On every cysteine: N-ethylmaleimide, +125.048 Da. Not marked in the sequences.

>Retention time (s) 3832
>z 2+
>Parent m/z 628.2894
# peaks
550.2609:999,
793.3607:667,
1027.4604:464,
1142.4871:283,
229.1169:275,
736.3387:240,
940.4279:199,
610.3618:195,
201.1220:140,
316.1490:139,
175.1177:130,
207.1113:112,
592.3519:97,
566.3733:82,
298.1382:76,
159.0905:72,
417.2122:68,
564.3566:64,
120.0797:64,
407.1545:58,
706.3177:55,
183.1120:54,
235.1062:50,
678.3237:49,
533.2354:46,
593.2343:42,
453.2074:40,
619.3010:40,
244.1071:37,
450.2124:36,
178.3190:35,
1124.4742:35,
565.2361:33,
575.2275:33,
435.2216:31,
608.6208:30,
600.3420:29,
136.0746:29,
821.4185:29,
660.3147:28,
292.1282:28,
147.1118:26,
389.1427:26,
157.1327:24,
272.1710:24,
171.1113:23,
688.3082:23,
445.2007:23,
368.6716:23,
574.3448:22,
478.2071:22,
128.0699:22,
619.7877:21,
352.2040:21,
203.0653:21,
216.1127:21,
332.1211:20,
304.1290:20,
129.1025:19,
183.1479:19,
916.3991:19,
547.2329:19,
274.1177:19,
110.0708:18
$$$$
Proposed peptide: IDSFGWPYDR [0.99]
Calculated monoisotopic mass: 1254.5669 Da; Matched intensity: 77%; Bonds covered: 8 of 9; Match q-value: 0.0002; Observed mass: 1254.564 Da; Order not fixed by the main ion series: Y8-D9
Ion assignments: 175.1177 y1, 453.2074 y3, 550.2609 y4, 736.3387 y5, 368.6716 y5^2+, 793.3607 y6, 940.4279 y7, 1027.4604 y8, 1142.4871 y9, 229.1169 b2, 316.1490 b3, 706.3177 b6, 533.2354 y4-NH3, 1124.4742 y9-H2O, 298.1382 b3-H2O, 688.3082 b6-H2O, 201.1220 a2, 678.3237 a6, 203.0653 DS internal, 207.1113 SF-CO internal, 216.1127 GW-CO internal, 235.1062 SF internal, 244.1071 GW internal, 274.1177 SFG-H2O internal, 292.1282 SFG internal, 407.1545 DSFG internal, 478.2071 SFGW internal, 120.0797 Imm-F, 136.0746 Imm-Y, 159.0905 Imm-W

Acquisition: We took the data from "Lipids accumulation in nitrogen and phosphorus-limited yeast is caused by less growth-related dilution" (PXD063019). Species listed for the study: Yarrowia lipolytica and Rhodotorula toruloides. Sample conditions: strain: IFO0880; material: cells; method: label-free data-dependent acquisition, Orbitrap Fusion Lumos. Protease for the digest: trypsin. The data were collected using HCD fragmentation.